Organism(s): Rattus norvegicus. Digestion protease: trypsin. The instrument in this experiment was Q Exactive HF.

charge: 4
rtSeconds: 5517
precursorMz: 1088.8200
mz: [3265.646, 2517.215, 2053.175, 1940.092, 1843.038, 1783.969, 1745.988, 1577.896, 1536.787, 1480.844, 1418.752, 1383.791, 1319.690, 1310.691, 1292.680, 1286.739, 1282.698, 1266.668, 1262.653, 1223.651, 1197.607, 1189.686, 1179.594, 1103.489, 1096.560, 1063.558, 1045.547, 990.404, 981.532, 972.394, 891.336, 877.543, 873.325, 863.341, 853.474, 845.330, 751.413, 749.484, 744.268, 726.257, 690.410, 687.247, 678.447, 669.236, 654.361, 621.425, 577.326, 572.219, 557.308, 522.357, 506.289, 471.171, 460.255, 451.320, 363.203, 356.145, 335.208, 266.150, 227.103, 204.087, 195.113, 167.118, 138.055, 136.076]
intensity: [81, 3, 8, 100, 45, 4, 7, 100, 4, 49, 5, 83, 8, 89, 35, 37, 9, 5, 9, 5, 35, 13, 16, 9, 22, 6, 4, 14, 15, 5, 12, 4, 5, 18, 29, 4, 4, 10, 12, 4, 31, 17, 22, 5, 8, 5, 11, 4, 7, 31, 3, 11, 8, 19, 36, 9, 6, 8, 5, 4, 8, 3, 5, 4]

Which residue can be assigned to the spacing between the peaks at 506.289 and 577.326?
With a residue mass of 71.037, alanine (A) matches the gap of 71.037.

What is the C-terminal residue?
Lysine, symbol K.

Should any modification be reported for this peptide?
Yes. To report: a TMTpro tag on the N-terminus and a TMTpro tag on K37.

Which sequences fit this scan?
[TMTpro]-SNALYQDTLPEEDTDGFVIPPPAPPPPPGSAQAGVAK[TMTpro]
Confidence: 99%

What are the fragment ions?
136.076: immonium Y; 167.118: int PP-CO; 195.113: int PP; 227.103: int PE; 266.150: int PPA; 356.145: int PEE; 363.203: int PPPA; 451.320: y1; 460.255: int PPPAP; 471.171: int PEED; 506.289: b2; 522.357: y2; 557.308: int PPPAPP; 572.219: int PEEDT; 577.326: b3; 621.425: y3; 678.447: y4; 687.247: int PEEDTD; 690.410: b4; 749.484: y5; 853.474: b5; 877.543: y6; 981.532: b6; 1096.560: b7; 1179.594: b8-H2O; 1189.686: y10; 1197.607: b8; 1282.698: a9; 1286.739: y11; 1292.680: b9-H2O; 1310.691: b9; 1383.791: y12; 1480.844: y13; 1536.787: b11; 1577.896: y14; 1745.988: y16; 1843.038: y17; 1940.092: y18; 2053.175: y19

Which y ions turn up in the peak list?
y1, y2, y3, y4, y5, y6, y10, y11, y12, y13, y14, y16, y17, y18 and y19.